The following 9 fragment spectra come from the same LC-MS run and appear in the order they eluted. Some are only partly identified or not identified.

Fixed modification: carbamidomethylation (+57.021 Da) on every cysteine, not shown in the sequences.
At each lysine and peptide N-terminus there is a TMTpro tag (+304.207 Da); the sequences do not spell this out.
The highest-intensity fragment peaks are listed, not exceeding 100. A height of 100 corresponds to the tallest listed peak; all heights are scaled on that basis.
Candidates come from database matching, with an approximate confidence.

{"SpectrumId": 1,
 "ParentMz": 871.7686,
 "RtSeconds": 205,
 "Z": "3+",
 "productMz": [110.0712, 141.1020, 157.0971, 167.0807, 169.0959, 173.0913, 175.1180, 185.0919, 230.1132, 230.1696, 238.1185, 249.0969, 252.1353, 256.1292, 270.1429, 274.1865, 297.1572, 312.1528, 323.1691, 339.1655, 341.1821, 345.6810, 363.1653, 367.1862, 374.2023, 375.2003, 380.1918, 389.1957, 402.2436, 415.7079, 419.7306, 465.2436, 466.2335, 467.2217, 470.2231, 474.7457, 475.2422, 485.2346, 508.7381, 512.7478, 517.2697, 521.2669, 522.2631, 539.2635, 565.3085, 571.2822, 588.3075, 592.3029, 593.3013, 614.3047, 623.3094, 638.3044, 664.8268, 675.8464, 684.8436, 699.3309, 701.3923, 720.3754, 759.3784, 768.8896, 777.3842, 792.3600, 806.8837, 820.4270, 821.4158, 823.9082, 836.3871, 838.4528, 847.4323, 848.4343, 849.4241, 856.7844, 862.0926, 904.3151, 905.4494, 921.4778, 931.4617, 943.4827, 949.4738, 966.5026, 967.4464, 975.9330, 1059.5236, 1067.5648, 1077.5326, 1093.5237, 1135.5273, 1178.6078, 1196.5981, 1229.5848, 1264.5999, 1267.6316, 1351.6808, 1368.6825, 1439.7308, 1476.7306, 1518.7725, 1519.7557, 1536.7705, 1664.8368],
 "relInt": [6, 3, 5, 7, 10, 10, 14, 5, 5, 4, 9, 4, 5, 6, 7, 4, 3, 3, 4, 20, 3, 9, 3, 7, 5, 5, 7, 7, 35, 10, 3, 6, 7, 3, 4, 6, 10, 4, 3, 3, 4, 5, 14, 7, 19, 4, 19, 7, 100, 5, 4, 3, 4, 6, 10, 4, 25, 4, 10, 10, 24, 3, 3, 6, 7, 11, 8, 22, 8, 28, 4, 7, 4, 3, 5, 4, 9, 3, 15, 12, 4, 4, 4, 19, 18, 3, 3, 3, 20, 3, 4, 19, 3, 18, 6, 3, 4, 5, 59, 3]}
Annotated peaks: 175.1180 [y1 +R]; 274.1865 [y2 +V]; 402.2436 [y3 +Q]; 517.2697 [y4 +D]; 588.3075 [y5 +A]; 701.3923 [y6 +I]; 838.4528 [y7 +H]; 419.7306 [y7^2]; 966.5026 [y8 +Q]; 1067.5648 [y9 +T]; 1196.5981 [y10 +E]; 1267.6316 [y11 +A]; 1368.6825 [y12 +T]; 684.8436 [y12^2]; 1439.7308 [y13 +A]; 720.3754 [y13^2]; 1536.7705 [y14 +P]; 768.8896 [y14^2]; 1664.8368 [y15 +Q]; 465.2436 [b1 +C]; 522.2631 [b2 +G]; 593.3013 [b3 +A]; 777.3842 [b5 +PS]; 848.4343 [b6 +A]; 949.4738 [b7 +T]; 1077.5326 [b8 +Q]; 571.2822 [y5-NH3]; 820.4270 [y7-H2O]; 821.4158 [y7-NH3]; 474.7457 [y8-H2O^2]; 475.2422 [y8-NH3^2]; 1178.6078 [y10-H2O]; 675.8464 [y12-H2O^2]; 1518.7725 [y14-H2O]; 1519.7557 [y14-NH3]; 823.9082 [y15-H2O^2]; 759.3784 [b5-H2O]; 931.4617 [b7-H2O]; 1059.5236 [b8-H2O]; 565.3085 [a3]; 921.4778 [a7]; 141.1020 [AP-CO internal]; 157.0971 [PS-CO internal]; 167.0807 [PS-H2O internal]; 169.0959 [AP internal]; 173.0913 [AT internal]; 185.0919 [PS internal]; 230.1132 [TQ internal]; 238.1185 [APS-H2O internal]; 252.1353 [PAT-H2O internal]; 256.1292 [APS internal]; 270.1429 [PAT internal]; 297.1572 [QPA internal]; 341.1821 [PATA internal]; 470.2231 [PATAE internal]; 485.2346 [PSATQ internal]; 110.0712 [Imm-H]
Candidates, best first:
  CGAPSATQPATAETQHIADQVR | 99%
Calculated mass: 2612.2938 Da
Precursor error: -3.7 ppm
Share of listed intensity explained: 77%
Bonds covered: 20 of 21
Cleavage: one end was not made by the enzyme
Stretches of unproven order: P4-S5

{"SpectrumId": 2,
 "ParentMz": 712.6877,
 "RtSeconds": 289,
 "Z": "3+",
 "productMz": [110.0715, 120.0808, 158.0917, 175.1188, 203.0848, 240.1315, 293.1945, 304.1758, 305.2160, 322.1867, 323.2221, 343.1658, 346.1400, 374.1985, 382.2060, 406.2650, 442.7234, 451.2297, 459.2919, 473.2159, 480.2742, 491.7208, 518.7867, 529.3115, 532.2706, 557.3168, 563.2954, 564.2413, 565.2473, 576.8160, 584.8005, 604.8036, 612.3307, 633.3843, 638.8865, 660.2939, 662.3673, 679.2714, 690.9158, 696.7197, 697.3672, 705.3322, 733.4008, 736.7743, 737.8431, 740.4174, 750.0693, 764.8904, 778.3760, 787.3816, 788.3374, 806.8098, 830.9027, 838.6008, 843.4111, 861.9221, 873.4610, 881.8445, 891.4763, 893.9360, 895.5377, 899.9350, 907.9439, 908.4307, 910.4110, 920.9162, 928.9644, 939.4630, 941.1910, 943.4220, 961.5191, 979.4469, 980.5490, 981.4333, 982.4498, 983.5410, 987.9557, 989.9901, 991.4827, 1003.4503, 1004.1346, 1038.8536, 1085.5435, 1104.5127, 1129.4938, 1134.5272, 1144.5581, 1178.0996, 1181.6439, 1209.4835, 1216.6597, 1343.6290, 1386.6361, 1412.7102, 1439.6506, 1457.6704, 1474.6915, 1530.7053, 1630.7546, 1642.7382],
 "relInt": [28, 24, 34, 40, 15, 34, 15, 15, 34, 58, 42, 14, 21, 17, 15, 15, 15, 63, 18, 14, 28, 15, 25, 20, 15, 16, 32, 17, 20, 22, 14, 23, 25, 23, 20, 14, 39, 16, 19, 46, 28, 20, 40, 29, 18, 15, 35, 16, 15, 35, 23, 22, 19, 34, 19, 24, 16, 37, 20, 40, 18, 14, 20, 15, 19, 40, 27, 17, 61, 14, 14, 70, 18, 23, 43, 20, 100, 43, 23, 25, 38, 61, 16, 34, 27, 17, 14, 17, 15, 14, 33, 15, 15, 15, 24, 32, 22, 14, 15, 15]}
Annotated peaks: 175.1188 [y1 +R]; 322.1867 [y2 +F]; 451.2297 [y3 +E]; 1474.6915 [y13]; 737.8431 [y13^2]; 787.3816 [y14^2 +V]; 563.2954 [b2 +EE]; 662.3673 [b3 +V]; 733.4008 [b4 +A]; 891.4763 [b6 +SA]; 843.4111 [b13^2]; 907.9439 [b14^2 +E]; 158.0917 [y1-NH3]; 304.1758 [y2-H2O]; 705.3322 [y5-NH3]; 1129.4938 [y9-NH3]; 565.2473 [y9-NH3^2]; 1386.6361 [y12-NH3]; 1457.6704 [y13-NH3]; 778.3760 [y14-H2O^2]; 873.4610 [b6-H2O]; 406.2650 [a1]; 564.2413 [YRN[Deamidated]E internal]; 120.0808 [Imm-F]; 305.2160 [tag ion]
Candidates, best first:
  EEVASAVSSSYRN[Deamidated]EFR | 80%

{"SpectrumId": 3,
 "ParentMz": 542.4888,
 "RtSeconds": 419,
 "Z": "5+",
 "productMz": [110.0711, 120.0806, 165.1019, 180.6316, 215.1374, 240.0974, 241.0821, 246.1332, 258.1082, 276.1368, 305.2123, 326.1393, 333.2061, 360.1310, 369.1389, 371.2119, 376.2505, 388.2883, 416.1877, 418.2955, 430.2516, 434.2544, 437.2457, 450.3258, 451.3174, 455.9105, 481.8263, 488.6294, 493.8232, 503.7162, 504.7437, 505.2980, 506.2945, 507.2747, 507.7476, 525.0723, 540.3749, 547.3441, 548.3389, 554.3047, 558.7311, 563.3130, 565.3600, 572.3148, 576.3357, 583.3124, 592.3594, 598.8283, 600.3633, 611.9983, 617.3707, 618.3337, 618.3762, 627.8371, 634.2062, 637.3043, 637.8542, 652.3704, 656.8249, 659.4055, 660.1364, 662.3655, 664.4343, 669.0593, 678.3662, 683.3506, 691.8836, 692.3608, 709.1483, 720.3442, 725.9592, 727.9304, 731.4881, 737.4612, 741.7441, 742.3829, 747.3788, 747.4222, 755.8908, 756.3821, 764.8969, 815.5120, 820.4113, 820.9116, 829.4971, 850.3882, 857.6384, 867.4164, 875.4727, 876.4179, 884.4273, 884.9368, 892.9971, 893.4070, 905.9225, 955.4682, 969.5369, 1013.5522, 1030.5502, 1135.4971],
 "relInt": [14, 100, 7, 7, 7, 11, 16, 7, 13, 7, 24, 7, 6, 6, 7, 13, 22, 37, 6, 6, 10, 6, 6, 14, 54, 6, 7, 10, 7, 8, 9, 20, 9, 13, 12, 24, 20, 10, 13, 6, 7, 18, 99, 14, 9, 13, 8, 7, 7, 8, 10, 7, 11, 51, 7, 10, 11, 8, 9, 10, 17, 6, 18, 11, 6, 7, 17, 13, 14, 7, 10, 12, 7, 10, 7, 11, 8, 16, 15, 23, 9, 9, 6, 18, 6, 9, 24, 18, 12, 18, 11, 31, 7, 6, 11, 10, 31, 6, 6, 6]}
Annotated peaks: 451.3174 [y1 +K]; 565.3600 [y2 +N]; 664.4343 [y3 +V]; 598.8283 [y7^2]; 376.2505 [b1 +A]; 505.2980 [b2 +E]; 618.3762 [b3 +L]; 747.4222 [b4 +E]; 875.4727 [b5 +Q]; 563.3130 [b7^2 +HL]; 627.8371 [b8^2 +E]; 756.3821 [b10^2 +QE]; 820.4113 [b11^2 +Q]; 884.9368 [b12^2 +E]; 548.3389 [y2-NH3]; 600.3633 [b3-H2O]; 554.3047 [b7-H2O^2]; 683.3506 [b9-NH3^2]; 747.3788 [b10-H2O^2]; 876.4179 [b12-NH3^2]; 110.0711 [Imm-H]; 120.0806 [Imm-F]; 305.2123 [tag ion]; 820.9116 [b11^2 13C]
Candidates, best first:
  AELEQHLEQEQEFQVNK selected as M+1 | 99%
Calculated mass: 2706.4110 Da
Share of listed intensity explained: 43%
Bonds covered: 13 of 16
Stretches of unproven order: H6-L7, Q9-E10, F13-Q14

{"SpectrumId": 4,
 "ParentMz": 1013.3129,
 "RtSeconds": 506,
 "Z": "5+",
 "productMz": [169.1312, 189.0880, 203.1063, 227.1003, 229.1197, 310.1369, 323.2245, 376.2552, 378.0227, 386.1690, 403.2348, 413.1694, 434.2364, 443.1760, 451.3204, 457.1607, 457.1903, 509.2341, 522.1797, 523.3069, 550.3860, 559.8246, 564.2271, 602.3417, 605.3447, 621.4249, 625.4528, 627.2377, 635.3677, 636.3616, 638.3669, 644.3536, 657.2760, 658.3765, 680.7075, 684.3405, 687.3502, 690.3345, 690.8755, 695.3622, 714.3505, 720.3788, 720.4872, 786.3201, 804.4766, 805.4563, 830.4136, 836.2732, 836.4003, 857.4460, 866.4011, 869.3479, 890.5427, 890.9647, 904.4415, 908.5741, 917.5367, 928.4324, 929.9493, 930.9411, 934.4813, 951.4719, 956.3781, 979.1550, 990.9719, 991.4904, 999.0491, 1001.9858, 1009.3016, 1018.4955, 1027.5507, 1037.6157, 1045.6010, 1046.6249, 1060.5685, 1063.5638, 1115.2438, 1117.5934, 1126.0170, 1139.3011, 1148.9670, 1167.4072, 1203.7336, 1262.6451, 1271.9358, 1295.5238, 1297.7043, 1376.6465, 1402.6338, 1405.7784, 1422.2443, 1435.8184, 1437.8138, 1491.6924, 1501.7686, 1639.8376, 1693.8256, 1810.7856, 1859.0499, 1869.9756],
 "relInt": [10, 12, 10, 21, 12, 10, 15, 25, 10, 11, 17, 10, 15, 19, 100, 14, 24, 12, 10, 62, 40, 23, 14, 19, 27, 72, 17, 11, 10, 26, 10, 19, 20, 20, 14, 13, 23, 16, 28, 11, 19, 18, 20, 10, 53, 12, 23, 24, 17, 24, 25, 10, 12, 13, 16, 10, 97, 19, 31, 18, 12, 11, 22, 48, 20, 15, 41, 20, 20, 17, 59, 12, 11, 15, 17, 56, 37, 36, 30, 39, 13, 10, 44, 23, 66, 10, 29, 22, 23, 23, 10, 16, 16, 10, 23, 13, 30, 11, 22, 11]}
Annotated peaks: 451.3204 [y1 +K]; 550.3860 [y2 +V]; 621.4249 [y3 +A]; 720.4872 [y4 +V]; 908.5741 [y6 +TS]; 1037.6157 [y7 +E]; 376.2552 [b1 +A]; 636.3616 [b3 +PY]; 917.5367 [b6 +PAL]; 1045.6010 [b7 +Q]; 1009.3016 [precursor-H2O^5]
Candidates, best first:
  APYPALQASETPEETEAEPESTSEKPSDVNTEETSVAVK selected as M+2 | 80%
  APYPALQASETPEETEAEPESTSEKPSDVN[Deamidated]TEETSVAVK selected as M+1 | 10%
The 1 Da shift has two readings: isotope or deamidation.

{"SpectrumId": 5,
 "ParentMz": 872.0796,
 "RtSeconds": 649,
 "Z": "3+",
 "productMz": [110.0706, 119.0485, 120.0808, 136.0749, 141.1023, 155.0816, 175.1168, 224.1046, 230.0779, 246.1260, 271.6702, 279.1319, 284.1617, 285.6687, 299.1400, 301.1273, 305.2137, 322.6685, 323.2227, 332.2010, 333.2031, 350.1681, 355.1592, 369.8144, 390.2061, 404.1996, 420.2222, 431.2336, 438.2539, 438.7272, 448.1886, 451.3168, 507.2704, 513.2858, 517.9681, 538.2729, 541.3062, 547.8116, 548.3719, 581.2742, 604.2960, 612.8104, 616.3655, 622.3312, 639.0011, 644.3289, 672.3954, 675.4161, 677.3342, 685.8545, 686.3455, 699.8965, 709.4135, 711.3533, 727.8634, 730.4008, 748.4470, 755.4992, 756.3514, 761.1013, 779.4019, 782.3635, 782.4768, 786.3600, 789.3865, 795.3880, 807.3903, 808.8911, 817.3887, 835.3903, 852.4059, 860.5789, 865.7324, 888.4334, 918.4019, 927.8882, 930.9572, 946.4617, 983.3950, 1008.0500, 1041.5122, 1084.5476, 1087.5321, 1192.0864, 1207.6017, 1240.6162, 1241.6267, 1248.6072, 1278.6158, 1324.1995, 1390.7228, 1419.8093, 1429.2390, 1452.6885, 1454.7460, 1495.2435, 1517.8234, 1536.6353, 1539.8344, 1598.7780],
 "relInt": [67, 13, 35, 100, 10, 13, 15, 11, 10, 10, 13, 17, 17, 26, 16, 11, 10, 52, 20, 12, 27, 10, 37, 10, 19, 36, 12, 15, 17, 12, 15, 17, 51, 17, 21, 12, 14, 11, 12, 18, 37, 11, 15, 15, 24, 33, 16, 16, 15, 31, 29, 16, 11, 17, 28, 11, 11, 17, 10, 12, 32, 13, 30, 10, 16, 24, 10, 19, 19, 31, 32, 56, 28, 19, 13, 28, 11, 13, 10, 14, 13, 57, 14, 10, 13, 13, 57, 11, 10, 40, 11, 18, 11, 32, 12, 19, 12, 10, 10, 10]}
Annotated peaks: 175.1168 [y1 +R]; 711.3533 [y5]; 1452.6885 [y12]; 507.2704 [b2 +SD]; 644.3289 [b3 +H]; 322.6685 [b3^2]; 807.3903 [b4 +Y]; 404.1996 [b4^2]; 581.2742 [b8^2]; 789.3865 [b4-H2O]; 779.4019 [a4]; 865.7324 [precursor-H2O^3]; 355.1592 [PAAD internal]; 110.0706 [Imm-H]; 120.0808 [Imm-F]; 136.0749 [Imm-Y]; 305.2137 [tag ion]
Candidates, best first:
  SDHYPAADPDGPVFEMLYER selected as M+1 | 50%

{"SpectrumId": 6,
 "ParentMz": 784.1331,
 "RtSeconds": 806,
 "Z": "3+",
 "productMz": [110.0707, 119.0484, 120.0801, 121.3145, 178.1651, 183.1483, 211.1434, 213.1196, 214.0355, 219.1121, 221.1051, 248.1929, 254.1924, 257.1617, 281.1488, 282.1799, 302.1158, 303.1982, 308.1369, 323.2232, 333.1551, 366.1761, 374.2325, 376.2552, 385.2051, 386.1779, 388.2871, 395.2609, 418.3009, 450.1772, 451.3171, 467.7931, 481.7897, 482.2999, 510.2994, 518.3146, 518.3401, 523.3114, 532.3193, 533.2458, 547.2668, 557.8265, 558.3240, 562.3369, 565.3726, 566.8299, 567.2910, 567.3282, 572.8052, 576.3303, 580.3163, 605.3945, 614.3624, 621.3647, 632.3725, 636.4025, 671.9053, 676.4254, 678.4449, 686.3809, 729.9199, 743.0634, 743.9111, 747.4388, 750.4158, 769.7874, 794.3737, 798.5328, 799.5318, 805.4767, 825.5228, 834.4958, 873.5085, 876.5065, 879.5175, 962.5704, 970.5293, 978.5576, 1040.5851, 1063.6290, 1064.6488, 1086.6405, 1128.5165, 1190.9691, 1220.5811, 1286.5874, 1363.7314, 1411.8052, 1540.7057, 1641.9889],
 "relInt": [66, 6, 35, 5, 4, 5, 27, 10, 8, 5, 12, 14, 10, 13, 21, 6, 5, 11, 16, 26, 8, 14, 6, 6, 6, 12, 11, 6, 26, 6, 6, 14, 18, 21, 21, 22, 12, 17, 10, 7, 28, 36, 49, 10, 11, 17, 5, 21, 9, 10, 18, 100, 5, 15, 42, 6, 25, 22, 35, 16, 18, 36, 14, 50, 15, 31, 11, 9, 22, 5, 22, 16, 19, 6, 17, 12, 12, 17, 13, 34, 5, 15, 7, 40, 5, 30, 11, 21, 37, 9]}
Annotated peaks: 451.3171 [y1 +K]; 605.3945 [y3 +PG]; 303.1982 [y3^2]; 676.4254 [y4 +A]; 805.4767 [y5 +E]; 876.5065 [y6 +A]; 1086.6405 [y8 +PI]; 418.3009 [b1 +L]; 565.3726 [b2 +F]; 678.4449 [b3 +L]; 825.5228 [b4 +F]; 962.5704 [b5 +H]; 481.7897 [b5^2]; 1063.6290 [b6 +T]; 532.3193 [b6^2]; 632.3725 [b8^2 +SL]; 523.3114 [b6-H2O^2]; 566.8299 [b7-H2O^2]; 671.9053 [b9-H2O^2]; 282.1799 [PIA internal]; 385.2051 [IAEA internal]; 386.1779 [FHT internal]; 395.2609 [LPIA internal]; 110.0707 [Imm-H]; 120.0801 [Imm-F]; 567.3282 [b7-H2O^2 13C]
Candidates, best first:
  LFLFHTSLPIAEAPGK selected as M+1 | 99%
Calculated mass: 2348.3753 Da
Share of listed intensity explained: 37%
Bonds covered: 12 of 15
Stretches of unproven order: S7-L8, P9-I10, P14-G15

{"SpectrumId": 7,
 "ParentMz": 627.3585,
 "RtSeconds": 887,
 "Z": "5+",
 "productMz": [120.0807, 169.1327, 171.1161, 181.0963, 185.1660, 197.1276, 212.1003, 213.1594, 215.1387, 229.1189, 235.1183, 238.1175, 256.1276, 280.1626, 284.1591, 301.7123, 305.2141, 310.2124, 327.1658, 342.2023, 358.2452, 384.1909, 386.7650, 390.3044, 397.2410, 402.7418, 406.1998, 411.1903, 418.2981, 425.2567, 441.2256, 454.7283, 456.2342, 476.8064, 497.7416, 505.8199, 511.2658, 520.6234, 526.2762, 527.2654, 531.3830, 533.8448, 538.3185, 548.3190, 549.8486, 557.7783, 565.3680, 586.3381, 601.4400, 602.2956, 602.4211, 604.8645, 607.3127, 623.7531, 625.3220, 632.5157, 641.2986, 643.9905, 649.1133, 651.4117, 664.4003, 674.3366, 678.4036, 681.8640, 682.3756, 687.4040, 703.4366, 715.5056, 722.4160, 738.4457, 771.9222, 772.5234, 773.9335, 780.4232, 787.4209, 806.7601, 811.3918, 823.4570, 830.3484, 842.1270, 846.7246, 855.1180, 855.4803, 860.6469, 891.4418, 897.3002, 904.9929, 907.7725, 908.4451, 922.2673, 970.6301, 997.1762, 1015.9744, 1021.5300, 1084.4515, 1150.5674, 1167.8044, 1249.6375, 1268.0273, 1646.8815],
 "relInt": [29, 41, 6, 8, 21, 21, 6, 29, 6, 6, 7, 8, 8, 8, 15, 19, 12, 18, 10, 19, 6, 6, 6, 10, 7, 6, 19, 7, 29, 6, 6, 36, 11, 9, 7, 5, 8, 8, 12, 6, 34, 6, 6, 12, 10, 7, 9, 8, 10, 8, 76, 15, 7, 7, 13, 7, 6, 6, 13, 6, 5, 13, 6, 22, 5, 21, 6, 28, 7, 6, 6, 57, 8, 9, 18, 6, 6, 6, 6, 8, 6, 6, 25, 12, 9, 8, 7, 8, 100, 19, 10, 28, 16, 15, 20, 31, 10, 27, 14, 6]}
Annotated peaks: 456.2342 [y4]; 527.2654 [y5 +A]; 674.3366 [y6 +F]; 811.3918 [y7 +H]; 406.1998 [y7^2]; 908.4451 [y8 +P]; 454.7283 [y8^2]; 1021.5300 [y9 +I]; 511.2658 [y9^2]; 1150.5674 [y10 +E]; 384.1909 [y10^3]; 1249.6375 [y11 +V]; 625.3220 [y11^2]; 681.8640 [y12^2 +I]; 823.4570 [y15^2 +SPV]; 787.4209 [y22^3]; 418.2981 [b1 +I]; 531.3830 [b2 +I]; 602.4211 [b3 +A]; 715.5056 [b4 +L]; 772.5234 [b5 +G]; 970.6301 [b7 +PT]; 390.3044 [a1]; 623.7531 [precursor-NH3^5]; 169.1327 [PV-CO internal]; 185.1660 [VI-CO internal]; 197.1276 [PV internal]; 213.1594 [VI internal]; 229.1189 [VE internal]; 235.1183 [PH internal]; 238.1175 [GPT-H2O internal]; 256.1276 [GPT internal]; 284.1591 [SPV internal]; 310.2124 [PVI internal]; 327.1658 [PTGA internal]; 342.2023 [IVE internal]; 397.2410 [LSPV internal]; 538.3185 [PVIVE internal]; 602.2956 [PTGAQF internal]; 120.0807 [Imm-F]; 305.2141 [tag ion]
Candidates, best first:
  IIALGPTGAQFLSPVIVEIPHFASHGR selected as M+1 | 99%
Calculated mass: 3130.7616 Da
Share of listed intensity explained: 61%
Bonds covered: 16 of 26
Stretches of unproven order: P6-T7, G8-L12, S13-V15, S24-R27

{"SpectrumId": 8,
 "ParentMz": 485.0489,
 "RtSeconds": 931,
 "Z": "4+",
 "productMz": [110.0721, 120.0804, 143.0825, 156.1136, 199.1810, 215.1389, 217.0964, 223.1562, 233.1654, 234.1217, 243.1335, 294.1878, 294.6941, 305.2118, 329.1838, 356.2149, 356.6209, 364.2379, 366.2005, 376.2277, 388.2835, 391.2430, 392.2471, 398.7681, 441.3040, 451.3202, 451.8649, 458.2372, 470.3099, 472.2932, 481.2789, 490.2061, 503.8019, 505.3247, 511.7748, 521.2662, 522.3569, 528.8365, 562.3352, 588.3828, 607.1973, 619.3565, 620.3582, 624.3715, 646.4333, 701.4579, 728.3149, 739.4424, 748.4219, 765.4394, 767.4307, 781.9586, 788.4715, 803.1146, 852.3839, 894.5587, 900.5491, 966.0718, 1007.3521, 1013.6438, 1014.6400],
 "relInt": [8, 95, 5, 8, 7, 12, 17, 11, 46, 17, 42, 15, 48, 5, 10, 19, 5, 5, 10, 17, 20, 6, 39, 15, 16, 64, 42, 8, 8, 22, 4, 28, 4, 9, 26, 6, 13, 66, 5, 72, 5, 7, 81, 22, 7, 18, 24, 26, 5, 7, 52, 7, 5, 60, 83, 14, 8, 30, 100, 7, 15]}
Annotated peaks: 451.3202 [y1 +K]; 588.3828 [y2 +H]; 294.6941 [y2^2]; 701.4579 [y3 +L]; 472.2932 [y5^2 +EL]; 528.8365 [y6^2 +I]; 392.2471 [b1 +S]; 505.3247 [b2 +L]; 620.3582 [b3 +D]; 767.4307 [b4 +F]; 110.0721 [Imm-H]; 120.0804 [Imm-F]
Candidates, best first:
  SLDFLIELLHK selected as M+1 | 99%
Calculated mass: 1935.1690 Da
Share of listed intensity explained: 39%
Bonds covered: 9 of 10
Stretches of unproven order: E7-L8

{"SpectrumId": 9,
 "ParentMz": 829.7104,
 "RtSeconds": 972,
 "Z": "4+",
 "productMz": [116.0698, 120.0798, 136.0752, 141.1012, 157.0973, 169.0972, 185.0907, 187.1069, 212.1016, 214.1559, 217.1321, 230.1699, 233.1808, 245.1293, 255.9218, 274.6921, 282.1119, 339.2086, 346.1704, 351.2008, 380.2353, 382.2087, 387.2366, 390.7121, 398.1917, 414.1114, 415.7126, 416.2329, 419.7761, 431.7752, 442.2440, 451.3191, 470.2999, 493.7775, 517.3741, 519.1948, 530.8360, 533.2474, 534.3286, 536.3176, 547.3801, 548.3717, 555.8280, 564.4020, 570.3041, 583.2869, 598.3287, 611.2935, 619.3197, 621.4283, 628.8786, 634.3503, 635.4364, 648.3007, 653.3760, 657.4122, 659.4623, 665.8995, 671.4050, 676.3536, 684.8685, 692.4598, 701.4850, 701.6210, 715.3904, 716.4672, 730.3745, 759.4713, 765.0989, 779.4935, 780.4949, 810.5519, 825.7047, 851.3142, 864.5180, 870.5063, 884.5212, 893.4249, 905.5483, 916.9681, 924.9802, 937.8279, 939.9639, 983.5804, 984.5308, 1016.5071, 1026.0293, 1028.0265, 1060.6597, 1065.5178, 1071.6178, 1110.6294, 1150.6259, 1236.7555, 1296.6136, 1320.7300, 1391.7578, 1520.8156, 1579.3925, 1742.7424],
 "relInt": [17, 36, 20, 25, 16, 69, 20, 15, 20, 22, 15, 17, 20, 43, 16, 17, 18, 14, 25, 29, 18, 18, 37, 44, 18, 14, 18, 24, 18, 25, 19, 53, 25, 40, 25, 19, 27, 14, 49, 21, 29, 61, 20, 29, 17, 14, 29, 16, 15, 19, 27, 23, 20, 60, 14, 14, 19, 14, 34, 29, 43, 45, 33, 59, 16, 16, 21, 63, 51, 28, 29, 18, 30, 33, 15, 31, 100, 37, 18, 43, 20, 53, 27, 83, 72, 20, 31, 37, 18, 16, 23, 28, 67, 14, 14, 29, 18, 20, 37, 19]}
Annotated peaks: 451.3191 [y1 +K]; 564.4020 [y2 +L]; 635.4364 [y3 +A]; 692.4598 [y4 +G]; 779.4935 [y5 +S]; 1060.6597 [y8 +PAI]; 530.8360 [y8^2]; 657.4122 [y11^2 +GPV]; 864.5180 [y15^2]; 517.3741 [b2 +IV]; 884.5212 [b5 +GYF]; 983.5804 [b6 +V]; 547.3801 [y2-NH3]; 120.0798 [Imm-F]; 136.0752 [Imm-Y]; 780.4949 [y5 13C]
Candidates, best first:
  IVGYFVSGCDPSIMGIGPVPAISGALK selected as M+2 | 90%
Calculated mass: 3312.8111 Da
Share of listed intensity explained: 20%
Bonds covered: 11 of 26
Stretches of unproven order: I1-V2, G3-F5, S7-S12, I13-I16, G17-V19, P20-I22

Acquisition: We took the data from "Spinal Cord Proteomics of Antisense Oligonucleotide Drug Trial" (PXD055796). Origin (species): Homo sapiens. Experimental condition: run type: fraction series; material: spinal cord tissue; extract: high-pH reversed-phase peptide fraction; fraction: 49. The peptides come from proteins digested with trypsin. Spectra were acquired by HCD fragmentation; the instrument was Orbitrap Astral.